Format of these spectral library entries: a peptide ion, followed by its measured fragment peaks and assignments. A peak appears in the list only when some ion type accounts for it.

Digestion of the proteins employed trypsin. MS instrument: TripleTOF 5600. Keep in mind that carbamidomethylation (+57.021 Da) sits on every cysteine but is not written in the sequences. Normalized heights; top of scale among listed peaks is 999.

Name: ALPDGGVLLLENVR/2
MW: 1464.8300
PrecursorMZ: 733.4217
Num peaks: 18
158.089 60 y1-NH3
185.130 40 b2
213.086 161 int PD
327.133 81 int PDGG
329.149 40 int DGGV
388.237 101 y3
426.201 62 int PDGGV
517.277 121 y4
630.355 383 y5
641.364 999 y12(2+)
723.403 40 b8
743.441 323 y6
836.484 60 b9
856.528 551 y7
955.606 121 y8
1069.645 349 y10
1184.656 222 y11
1281.722 371 y12
How sure: 0.99

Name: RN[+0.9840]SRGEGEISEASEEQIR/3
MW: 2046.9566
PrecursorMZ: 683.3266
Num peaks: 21
175.118 44 y1
255.112 15 b2-NH3
272.135 161 b2
416.267 30 y3
444.204 40 b8(2+)
544.259 15 b10(2+)
545.311 24 y4
608.786 40 b11(2+)
677.333 30 parent-H2O(3+)
752.336 25 b14(2+)
761.377 65 y6
832.414 38 y7
870.363 60 b8-NH3
888.928 105 y16(2+)
961.467 30 y8
1048.475 32 y9
1161.572 19 y10
1347.627 20 y12
1533.689 15 y14
1632.702 23 b15
2047.963 999 parent
How sure: 0.99

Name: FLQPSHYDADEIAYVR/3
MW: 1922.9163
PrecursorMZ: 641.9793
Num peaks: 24
110.074 237 immonium H
120.082 482 immonium F
136.074 135 immonium Y
158.091 103 y1-NH3
175.118 203 y1
233.163 999 a2
261.157 237 b2
389.218 169 b3
437.252 439 y3
508.290 737 y4
621.373 272 y5
750.409 406 y6
768.363 642 y13(2+)
865.452 439 y7
936.489 169 y8
988.448 101 b8
1051.506 555 y9
1174.503 68 b10
1196.554 68 y10-H2O
1214.580 270 y10
1303.576 237 b11
1438.634 69 y12
1487.665 68 b13
1646.750 519 y14-NH3
How sure: 0.99

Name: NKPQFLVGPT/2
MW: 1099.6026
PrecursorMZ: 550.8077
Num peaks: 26
120.081 107 immonium F
127.085 180 int GP-CO
155.082 201 int GP
217.117 717 y2
225.130 59 b2-H2O
226.120 999 b2-NH3
243.146 237 b2
256.126 568 y3-H2O
274.139 573 y3
373.186 583 int PQF
468.256 130 b4
486.274 514 int PQFL
501.278 95 int KPQF
541.800 154 parent-H2O(2+)
585.338 309 int PQFLV
615.321 320 b5
711.386 71 b6-NH3
728.411 215 b6
799.487 47 a7
809.469 59 b7-H2O
810.443 47 b7-NH3
827.476 781 b7
840.466 59 y8-H2O
858.471 719 y8
867.474 71 b8-NH3
884.503 575 b8
How sure: 0.99